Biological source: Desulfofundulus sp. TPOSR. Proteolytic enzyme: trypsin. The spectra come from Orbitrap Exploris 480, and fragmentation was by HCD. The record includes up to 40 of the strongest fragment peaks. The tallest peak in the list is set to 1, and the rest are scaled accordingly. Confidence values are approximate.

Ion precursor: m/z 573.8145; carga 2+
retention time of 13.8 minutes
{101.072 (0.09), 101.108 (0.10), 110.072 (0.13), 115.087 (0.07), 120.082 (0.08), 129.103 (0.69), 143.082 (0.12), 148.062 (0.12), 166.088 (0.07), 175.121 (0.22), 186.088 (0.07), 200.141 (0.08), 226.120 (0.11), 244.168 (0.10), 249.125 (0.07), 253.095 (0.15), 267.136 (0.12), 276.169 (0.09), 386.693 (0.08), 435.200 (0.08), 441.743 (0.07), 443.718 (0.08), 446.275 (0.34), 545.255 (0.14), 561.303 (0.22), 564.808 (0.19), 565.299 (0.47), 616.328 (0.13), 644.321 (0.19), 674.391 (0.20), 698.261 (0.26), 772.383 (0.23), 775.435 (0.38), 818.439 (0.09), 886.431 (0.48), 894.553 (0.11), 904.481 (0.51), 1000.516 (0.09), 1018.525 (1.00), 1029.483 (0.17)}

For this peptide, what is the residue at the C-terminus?
Arginine [R].

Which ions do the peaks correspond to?
175.121 is y(1) +R; 446.275 is y(4) +SAL; 561.303 is y(5) +D; 674.391 is y(6) +L; 775.435 is y(7) +T; 904.481 is y(8) +E; 1018.525 is y(9) +N; 1000.516 is y(9)-H2O; 226.120 is b(2)-NH3; 101.108 is a(1); 564.808 is p-H2O++; 565.299 is p-NH3++

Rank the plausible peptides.
KNETLDSALR
Match confidence: confident

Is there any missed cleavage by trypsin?
1 (after K1).

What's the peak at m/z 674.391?
The ion y(6) gives the peak at m/z 674.391; it corresponds to the last 6 residues (LDSALR), charge 1+.

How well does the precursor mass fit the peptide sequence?
Taking 573.8093 as the calculated m/z, the error equals +9.1 ppm.

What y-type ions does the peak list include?
y1, y4, y5, y6, y7, y8 and y9.